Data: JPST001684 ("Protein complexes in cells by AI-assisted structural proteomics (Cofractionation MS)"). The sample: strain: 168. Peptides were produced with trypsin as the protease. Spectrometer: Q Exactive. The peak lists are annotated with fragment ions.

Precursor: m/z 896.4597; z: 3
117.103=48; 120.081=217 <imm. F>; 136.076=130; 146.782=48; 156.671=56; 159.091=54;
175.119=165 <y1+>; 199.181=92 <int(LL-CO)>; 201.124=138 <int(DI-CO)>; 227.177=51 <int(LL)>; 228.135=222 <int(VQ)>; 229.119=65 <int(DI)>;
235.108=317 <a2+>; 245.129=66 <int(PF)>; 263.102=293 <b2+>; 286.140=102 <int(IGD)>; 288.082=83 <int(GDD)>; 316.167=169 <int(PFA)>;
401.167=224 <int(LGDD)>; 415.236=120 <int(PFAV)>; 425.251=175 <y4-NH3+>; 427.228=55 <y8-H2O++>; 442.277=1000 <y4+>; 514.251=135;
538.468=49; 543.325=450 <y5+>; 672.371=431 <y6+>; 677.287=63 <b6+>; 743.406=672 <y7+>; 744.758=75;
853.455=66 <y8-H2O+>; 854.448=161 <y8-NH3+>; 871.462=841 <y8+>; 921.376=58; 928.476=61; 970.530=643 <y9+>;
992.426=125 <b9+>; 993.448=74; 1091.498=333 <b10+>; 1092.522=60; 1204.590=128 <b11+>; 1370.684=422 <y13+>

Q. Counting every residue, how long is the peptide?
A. Its length is 25 residues.

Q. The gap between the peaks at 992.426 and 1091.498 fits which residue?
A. Peak-to-peak difference 99.072; matches valine (V), residue mass 99.068.

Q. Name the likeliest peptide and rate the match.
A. N[+0.9840]FIGDEPFAVLLGDDIVQAETPGLR (very high)

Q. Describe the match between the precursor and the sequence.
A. Since the calculated m/z is 896.4569, the error works out to +3.1 ppm.

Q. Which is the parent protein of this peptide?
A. UTP--glucose-1-phosphate uridylyltransferase (gtaB, Q05852), residues 119 to 143.

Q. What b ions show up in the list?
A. b2, b6, b9, b10 and b11.

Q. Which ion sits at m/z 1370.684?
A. The ion at m/z 1370.684 is y13+, corresponding to the last 13 residues (GDDIVQAETPGLR), charge 1+.